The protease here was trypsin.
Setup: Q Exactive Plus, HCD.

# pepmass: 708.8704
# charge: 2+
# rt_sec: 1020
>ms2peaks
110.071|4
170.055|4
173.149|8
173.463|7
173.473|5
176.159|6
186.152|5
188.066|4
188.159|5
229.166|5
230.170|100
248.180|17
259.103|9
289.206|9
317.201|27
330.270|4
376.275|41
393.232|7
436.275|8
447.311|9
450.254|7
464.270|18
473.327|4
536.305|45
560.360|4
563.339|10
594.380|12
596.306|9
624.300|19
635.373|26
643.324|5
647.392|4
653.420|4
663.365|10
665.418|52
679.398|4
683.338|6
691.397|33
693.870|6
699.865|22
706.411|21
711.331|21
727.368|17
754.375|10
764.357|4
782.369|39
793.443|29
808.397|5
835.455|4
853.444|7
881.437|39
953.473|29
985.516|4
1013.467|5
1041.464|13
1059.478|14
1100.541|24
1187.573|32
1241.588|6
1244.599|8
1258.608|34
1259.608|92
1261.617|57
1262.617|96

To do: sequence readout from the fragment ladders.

The precursor appears at m/z 708.8704 with charge 2+; its neutral mass is 1415.726 Da.

y series, C-terminal end first, starting from the mass of water plus a proton (19.018):
y1 376.275: +357.257 = K(+229.16)
y2 536.305: +160.030 = C(+57.02)
y3 635.373: +99.068 = V
y4 706.411: +71.038 = A
y5 793.443: +87.032 = S
y6 953.473: +160.030 = C(+57.02)
y7 1100.541: +147.068 = F
Mass difference, last y ion to MH+: 316.19 = S with the terminal +229.16

b series, read from the N-terminus, beginning at a proton (1.007):
b1 317.201: +316.194 = S with the terminal +229.16
b2 464.270: +147.069 = F
b3 624.300: +160.030 = C(+57.02)
b4 711.331: +87.031 = S
b5 782.369: +71.038 = A
b6 881.437: +99.068 = V
b7 1041.464: +160.027 = C(+57.02)
Delta (MH+ - H2O - last b): 357.26 = K(+229.16)

The matched peptide reads [TMT6plex]-SFC[Carbamidomethyl]SAVC[Carbamidomethyl]K[TMT6plex] and has a calculated mass of 1415.731 Da.

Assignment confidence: confident
Marked peaks: 230.170 tag ion | 289.206 a1 | 317.201 b1 | 376.275 y1 | 436.275 a2 | 464.270 b2 | 536.305 y2 | 596.306 a3 | 624.300 b3 | 635.373 y3 | 683.338 a4 | 699.865 p-H2O++ | 706.411 y4 | 711.331 b4 | 754.375 a5 | 764.357 b5-H2O | 782.369 b5 | 793.443 y5 | 853.444 a6 | 881.437 b6 | 953.473 y6 | 1013.467 a7 | 1041.464 b7 | 1100.541 y7